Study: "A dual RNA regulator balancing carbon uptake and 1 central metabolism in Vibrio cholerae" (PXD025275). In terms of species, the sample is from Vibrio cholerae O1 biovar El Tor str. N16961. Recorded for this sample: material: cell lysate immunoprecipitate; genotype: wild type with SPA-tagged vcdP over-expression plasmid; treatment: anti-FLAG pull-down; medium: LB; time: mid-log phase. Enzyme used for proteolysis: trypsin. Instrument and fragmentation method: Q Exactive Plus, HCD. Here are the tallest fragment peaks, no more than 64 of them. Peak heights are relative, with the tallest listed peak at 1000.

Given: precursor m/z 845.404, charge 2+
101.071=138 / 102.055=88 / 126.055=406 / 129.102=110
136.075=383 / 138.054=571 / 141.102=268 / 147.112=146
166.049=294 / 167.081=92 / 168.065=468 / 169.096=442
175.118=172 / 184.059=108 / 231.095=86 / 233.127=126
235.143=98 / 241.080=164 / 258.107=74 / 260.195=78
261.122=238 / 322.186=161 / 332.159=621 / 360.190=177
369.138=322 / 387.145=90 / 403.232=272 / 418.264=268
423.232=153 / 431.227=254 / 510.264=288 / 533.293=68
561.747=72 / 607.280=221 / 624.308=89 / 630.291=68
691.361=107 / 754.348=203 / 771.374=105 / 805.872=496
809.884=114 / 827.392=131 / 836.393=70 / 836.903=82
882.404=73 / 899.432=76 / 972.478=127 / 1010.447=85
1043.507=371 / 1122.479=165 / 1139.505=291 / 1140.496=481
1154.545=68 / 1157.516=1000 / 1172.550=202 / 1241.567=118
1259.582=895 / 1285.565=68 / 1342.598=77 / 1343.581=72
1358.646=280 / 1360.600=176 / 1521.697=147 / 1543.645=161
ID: APYVSEAQH[+15.9949]SADGTIK
Match confidence: medium, 75%
Other candidates: something unlisted (very low, 25%)
Observed mass: 1688.793 Da
Peak annotations:
101.071=138 <Q immonium> / 102.055=88 <E immonium> / 126.055=406 <?> / 129.102=110 <y1-H2O>
136.075=383 <Y immonium> / 138.054=571 <?> / 141.102=268 <a2> / 147.112=146 <y1>
166.049=294 <?> / 167.081=92 <?> / 168.065=468 <?> / 169.096=442 <b2>
175.118=172 <?> / 184.059=108 <?> / 231.095=86 <?> / 233.127=126 <internal-PY-CO>
235.143=98 <?> / 241.080=164 <?> / 258.107=74 <?> / 260.195=78 <y2>
261.122=238 <internal-PY> / 322.186=161 <?> / 332.159=621 <b3> / 360.190=177 <internal-PYV>
369.138=322 <?> / 387.145=90 <?> / 403.232=272 <a4> / 418.264=268 <y4>
423.232=153 <?> / 431.227=254 <b4> / 510.264=288 <?> / 533.293=68 <y5>
561.747=72 <?> / 607.280=221 <?> / 624.308=89 <?> / 630.291=68 <y12²⁺>
691.361=107 <y7> / 754.348=203 <?> / 771.374=105 <?> / 805.872=496 <?>
809.884=114 <y15²⁺> / 827.392=131 <y8-NH3> / 836.393=70 <precursor-H2O²⁺> / 836.903=82 <?>
882.404=73 <?> / 899.432=76 <?> / 972.478=127 <y9> / 1010.447=85 <?>
1043.507=371 <y10> / 1122.479=165 <?> / 1139.505=291 <b11-H2O> / 1140.496=481 <b11-NH3>
1154.545=68 <y11-H2O> / 1157.516=1000 <b11> / 1172.550=202 <y11> / 1241.567=118 <y12-H2O>
1259.582=895 <y12> / 1285.565=68 <?> / 1342.598=77 <?> / 1343.581=72 <?>
1358.646=280 <y13> / 1360.600=176 <?> / 1521.697=147 <?> / 1543.645=161 <?>